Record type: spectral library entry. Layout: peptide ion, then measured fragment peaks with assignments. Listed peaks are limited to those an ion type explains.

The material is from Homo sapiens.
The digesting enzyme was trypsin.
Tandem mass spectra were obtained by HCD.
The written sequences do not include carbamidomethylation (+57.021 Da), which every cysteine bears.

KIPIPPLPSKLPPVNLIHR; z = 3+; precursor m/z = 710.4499
175.118, 9 <y1>
308.196, 17 <internal PIP>
312.178, 12 <y2>
426.268, 12 <internal LPSK>
473.283, 53 <y8²⁺>
652.391, 11 <y5>
839.510, 100 <y15²⁺>
848.513, 14 <y7>
943.595, 9 <b9>
944.583, 15 <y17²⁺>
945.565, 99 <y8>
1058.651, 10 <y9>
1370.821, 15 <y12>
Certainty: 99%

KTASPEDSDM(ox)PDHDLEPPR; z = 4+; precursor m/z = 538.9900
175.120, 19 <y1>
369.226, 100 <y3>
370.208, 42 <b4-H2O>
388.220, 41 <b4>
432.223, 19 <y7²⁺>
485.273, 15 <b5>
498.269, 14 <y4>
579.785, 18 <y10-CH4SO²⁺>
611.354, 19 <y5>
611.783, 25 <y10²⁺>
614.315, 21 <b6>
712.813, 25 <y12²⁺>
726.381, 17 <y6>
738.327, 22 <y13-CH4SO²⁺>
770.327, 31 <y13²⁺>
1075.526, 17 <y9>
Certainty: 90%